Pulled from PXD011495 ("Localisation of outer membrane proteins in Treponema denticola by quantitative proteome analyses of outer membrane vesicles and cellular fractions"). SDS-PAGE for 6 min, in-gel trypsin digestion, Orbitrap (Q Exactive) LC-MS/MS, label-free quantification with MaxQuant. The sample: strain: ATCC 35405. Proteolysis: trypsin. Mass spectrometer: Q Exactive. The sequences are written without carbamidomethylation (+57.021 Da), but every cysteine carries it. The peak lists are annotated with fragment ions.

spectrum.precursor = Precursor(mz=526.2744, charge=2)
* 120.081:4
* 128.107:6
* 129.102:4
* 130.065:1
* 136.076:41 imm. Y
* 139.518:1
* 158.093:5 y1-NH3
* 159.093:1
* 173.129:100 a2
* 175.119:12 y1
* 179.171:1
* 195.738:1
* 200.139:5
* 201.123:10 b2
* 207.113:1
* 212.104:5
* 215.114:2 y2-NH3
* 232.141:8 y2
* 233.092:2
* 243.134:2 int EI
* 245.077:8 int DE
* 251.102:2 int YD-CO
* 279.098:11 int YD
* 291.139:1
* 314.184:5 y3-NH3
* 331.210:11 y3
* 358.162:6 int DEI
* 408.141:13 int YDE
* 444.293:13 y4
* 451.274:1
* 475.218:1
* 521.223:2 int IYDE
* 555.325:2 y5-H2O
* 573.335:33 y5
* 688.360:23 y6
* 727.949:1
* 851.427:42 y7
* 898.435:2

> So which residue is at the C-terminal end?
Residue: arginine (R).

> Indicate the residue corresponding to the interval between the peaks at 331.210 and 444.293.
Taking the difference yields 113.083, in agreement with leucine or isoleucine (L/I), residue mass 113.084.

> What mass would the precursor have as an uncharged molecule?
Neutral mass = 2 × (m/z − 1.00728) = 1050.534 Da.

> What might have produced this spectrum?
SIYDEIVGR
Confidence: almost certain, 99%

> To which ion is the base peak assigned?
The ion a2 accounts for m/z 173.129: the first 2 residues (SI), charge 1+, minus CO.

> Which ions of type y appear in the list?
y1, y2, y3, y4, y5, y6 and y7.